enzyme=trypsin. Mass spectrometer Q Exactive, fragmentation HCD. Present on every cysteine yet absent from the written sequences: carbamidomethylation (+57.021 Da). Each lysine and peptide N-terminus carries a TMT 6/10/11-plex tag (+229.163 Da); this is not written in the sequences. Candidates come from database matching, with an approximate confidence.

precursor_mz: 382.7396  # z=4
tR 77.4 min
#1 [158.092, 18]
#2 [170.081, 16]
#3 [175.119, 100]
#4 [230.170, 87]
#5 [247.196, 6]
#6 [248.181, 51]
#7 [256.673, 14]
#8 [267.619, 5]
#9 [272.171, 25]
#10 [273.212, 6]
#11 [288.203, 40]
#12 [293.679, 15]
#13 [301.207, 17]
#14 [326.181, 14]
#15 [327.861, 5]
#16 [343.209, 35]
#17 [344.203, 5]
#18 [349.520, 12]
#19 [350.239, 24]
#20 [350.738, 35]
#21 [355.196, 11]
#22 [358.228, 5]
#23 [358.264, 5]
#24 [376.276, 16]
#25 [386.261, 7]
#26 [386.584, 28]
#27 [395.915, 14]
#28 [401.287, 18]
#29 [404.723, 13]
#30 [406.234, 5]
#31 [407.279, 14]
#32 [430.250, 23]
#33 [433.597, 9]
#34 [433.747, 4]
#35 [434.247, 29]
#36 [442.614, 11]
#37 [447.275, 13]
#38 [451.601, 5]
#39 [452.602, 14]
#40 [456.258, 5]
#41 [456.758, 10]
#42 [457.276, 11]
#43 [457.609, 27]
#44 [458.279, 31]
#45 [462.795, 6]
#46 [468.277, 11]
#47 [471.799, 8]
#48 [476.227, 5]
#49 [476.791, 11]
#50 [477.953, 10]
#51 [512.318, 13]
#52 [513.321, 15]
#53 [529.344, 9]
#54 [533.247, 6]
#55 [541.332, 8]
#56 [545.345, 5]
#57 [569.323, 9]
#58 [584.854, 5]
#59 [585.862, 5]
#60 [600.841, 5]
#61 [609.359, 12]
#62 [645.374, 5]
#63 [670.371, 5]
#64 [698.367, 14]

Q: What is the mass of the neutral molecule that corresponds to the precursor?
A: 1526.929 Da, which is the difference m/z − 1.00728 multiplied by 4.

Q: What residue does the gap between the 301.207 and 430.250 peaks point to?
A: The residue matching the gap of 129.043 is glutamate (E), residue mass 129.043.

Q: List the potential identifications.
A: AERELKPAR (99%)

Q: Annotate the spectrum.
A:
mz,ion
158.09,y1-NH3
175.12,y1
230.17,cleaved tag
273.21,a1
293.68,b3++
301.21,b1
326.18,y3-NH3
343.21,y3
350.74,y4++
395.92,b6+++
406.23,b5-NH3++
407.28,y5++
430.25,b2
462.80,y6-H2O++
471.80,y6++
569.32,b3-NH3
584.85,b6-NH3++
698.37,b4-NH3

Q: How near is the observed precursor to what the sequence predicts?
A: Compared with the calculated m/z (382.7397), the error amounts to -0.4 ppm.